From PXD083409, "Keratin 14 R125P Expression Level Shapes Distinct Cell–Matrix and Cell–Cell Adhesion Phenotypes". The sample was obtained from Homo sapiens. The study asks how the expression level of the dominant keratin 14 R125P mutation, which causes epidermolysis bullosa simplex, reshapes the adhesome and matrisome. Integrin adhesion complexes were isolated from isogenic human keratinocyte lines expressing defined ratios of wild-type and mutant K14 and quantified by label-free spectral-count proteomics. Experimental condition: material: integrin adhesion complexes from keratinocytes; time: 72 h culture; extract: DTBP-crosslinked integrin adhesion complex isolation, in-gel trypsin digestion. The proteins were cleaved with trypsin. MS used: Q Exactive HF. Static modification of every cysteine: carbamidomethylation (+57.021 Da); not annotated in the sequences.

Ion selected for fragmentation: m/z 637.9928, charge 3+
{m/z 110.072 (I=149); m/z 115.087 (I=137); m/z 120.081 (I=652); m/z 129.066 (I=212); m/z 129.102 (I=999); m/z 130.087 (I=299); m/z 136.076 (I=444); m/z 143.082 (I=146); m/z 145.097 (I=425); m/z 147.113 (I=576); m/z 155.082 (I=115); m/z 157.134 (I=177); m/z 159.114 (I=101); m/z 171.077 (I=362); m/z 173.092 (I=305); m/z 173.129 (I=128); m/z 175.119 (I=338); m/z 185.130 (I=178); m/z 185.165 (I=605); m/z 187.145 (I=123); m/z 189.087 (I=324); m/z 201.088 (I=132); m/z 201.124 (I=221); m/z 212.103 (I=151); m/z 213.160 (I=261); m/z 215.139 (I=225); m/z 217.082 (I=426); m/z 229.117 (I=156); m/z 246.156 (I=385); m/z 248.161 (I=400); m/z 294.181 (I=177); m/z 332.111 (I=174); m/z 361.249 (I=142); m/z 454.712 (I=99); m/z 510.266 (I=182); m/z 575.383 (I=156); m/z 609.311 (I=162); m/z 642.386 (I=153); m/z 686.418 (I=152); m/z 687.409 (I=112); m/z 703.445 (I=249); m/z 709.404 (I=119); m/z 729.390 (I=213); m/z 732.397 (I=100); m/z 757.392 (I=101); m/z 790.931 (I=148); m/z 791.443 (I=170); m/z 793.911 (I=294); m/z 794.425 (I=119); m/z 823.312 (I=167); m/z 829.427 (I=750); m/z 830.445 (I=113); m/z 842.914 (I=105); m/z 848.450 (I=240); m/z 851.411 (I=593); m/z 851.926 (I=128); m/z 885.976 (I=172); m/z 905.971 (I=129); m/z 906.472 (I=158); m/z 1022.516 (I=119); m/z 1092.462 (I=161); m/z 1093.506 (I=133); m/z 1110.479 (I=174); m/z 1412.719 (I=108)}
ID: TDDYGRDLSSVQTLLTK
Assignment confidence: 99%
Other contenders: none
Modified residues: none
Precursor error: -1.0 ppm
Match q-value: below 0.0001
Protein: Spectrin alpha chain, non-erythrocytic 1 (SPTAN1, Q13813)
Protein's organism: Homo sapiens
Peaks accounted for: 147.11 is y1 +K, 248.16 is y2 +T, 361.25 is y3 +L, 575.38 is y5 +TL, 703.45 is y6 +Q, 709.40 is y13^2, 790.93 is y14^2 +Y, 848.45 is y15^2 +D, 905.97 is y16^2 +D, 217.08 is b2 +TD, 332.11 is b3 +D, 823.31 is b7, 1110.48 is b10 +LSS, 129.10 is y1-H2O, 130.09 is y1-NH3, 686.42 is y6-NH3, 1092.46 is b10-H2O, 189.09 is a2, 136.08 is imm Y, 906.47 is y16^2 iso1